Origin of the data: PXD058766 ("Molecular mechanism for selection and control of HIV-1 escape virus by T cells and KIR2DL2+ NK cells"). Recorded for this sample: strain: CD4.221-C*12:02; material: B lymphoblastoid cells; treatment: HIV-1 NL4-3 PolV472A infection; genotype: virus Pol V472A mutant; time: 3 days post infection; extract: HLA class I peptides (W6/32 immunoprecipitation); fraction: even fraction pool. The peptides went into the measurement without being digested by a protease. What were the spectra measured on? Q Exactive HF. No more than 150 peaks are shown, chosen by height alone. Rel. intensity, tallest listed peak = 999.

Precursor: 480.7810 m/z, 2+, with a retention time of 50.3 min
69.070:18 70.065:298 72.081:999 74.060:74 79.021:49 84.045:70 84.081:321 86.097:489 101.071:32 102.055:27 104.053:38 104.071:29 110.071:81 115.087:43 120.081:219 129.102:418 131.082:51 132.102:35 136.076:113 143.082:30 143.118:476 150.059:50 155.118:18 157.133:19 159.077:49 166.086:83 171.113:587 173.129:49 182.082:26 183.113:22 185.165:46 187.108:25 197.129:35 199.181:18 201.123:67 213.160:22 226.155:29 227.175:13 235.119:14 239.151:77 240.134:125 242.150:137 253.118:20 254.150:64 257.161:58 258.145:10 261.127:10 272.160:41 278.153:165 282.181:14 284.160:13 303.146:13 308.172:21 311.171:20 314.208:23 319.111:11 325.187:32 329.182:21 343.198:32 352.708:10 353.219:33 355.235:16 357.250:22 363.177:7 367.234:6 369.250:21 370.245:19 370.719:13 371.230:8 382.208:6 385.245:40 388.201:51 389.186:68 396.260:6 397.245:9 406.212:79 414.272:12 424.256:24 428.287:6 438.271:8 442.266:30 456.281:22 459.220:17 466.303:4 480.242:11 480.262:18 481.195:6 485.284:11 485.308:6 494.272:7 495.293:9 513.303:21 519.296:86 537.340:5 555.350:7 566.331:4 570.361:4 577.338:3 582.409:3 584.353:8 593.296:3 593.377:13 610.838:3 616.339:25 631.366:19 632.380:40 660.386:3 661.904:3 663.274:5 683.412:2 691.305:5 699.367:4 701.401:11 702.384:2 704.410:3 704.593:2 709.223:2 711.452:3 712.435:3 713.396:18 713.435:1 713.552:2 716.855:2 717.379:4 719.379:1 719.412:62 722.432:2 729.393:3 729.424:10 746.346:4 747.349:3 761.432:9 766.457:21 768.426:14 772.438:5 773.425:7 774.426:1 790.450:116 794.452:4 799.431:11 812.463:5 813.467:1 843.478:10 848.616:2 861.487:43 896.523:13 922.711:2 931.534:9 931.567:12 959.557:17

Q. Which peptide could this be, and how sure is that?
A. VAASLIQKM (firm, 99%)

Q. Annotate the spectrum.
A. y1 = 150.059 | y2 = 278.153 | y3 = 406.212 | y4 = 519.296 | y5 = 632.380 | y6 = 719.412 | y7 = 790.450 | y8 = 861.487 | b2 = 171.113 | b3 = 242.150 | b4 = 329.182 | b5 = 442.266 | b6 = 555.350 | b7 = 683.412 | y2-NH3 = 261.127 | y3-H2O = 388.201 | y3-NH3 = 389.186 | y6-H2O = 701.401 | y6-NH3 = 702.384 | y7-H2O = 772.438 | y7-NH3 = 773.425 | y8-H2O = 843.478 | b4-H2O = 311.171 | b5-H2O = 424.256 | b6-H2O = 537.340 | a2 = 143.118 | a5 = 414.272 | internal-AA-CO = 115.087 | internal-AS-CO = 131.082 | internal-AA = 143.082 | internal-AS = 159.077 | internal-SL-CO = 173.129 | internal-SL-H2O = 183.113 | internal-LI-CO = 199.181 | internal-SL = 201.123 | internal-LI = 227.175 | internal-ASL-H2O = 254.150 | internal-QK = 257.161 | internal-ASL = 272.160 | internal-SLI = 314.208 | internal-AASL = 343.198 | internal-LIQ = 355.235 | internal-IQK = 370.245 | internal-ASLI = 385.245 | V immonium = 72.081 | Q-NH3 immonium = 84.045 | K-NH3 immonium = 84.081 | L/I immonium = 86.097 | Q immonium = 101.071 | M immonium = 104.053 | y7-NH3 13C = 774.426

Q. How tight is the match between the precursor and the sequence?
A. The m/z should be 480.7810 in theory, so the error is +0.1 ppm.